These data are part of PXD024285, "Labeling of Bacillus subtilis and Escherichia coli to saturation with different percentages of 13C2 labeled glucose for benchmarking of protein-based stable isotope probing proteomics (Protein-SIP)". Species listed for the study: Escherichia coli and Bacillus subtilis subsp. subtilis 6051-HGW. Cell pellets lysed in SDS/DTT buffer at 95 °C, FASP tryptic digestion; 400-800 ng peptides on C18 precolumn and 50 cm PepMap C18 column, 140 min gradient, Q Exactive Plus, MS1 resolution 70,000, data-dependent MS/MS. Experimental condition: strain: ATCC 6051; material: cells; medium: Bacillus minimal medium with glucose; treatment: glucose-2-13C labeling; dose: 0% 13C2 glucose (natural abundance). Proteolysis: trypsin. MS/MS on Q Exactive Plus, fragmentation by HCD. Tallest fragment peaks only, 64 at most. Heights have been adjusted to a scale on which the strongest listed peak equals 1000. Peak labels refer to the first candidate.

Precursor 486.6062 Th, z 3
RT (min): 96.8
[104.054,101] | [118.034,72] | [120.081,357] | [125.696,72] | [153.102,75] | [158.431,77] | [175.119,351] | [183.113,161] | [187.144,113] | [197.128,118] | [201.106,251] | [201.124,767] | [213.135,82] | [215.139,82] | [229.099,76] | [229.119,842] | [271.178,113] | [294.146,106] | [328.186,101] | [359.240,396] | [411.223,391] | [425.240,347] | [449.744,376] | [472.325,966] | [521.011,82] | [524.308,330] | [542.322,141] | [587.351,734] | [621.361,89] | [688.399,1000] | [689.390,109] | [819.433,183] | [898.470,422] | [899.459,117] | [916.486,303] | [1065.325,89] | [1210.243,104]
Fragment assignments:
- 175.119: y(1)
- 359.240: y(3)
- 472.325: y(4)
- 587.351: y(5)
- 688.399: y(6)
- 819.433: y(7)
- 916.486: y(8)
- 229.119: b(2)
- 328.186: b(3)
- 542.322: b(5)
- 271.178: y(2)-NH3
- 898.470: y(8)-H2O
- 899.459: y(8)-NH3
- 449.744: y(8)-H2O²⁺
- 411.223: b(4)-H2O
- 524.308: b(5)-H2O
- 621.361: b(6)-H2O
- 201.124: a(2)
- 187.144: internal-TI-CO
- 197.128: internal-TI-H2O
- 201.106: internal-PM-CO
- 215.139: internal-TI
- 229.099: internal-PM
- 104.054: immonium M
Suggested sequence: VEVTIPMTDLALR - 0.99
Calculated monoisotopic mass: 1456.7960 Da
Share of listed intensity explained: 83%
Bonds covered: 9 of 12
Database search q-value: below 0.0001
Protein match: Ribosome hibernation promotion factor (yvyD, P28368)
Protein's organism: Bacillus subtilis
Observed mass: 1456.797 Da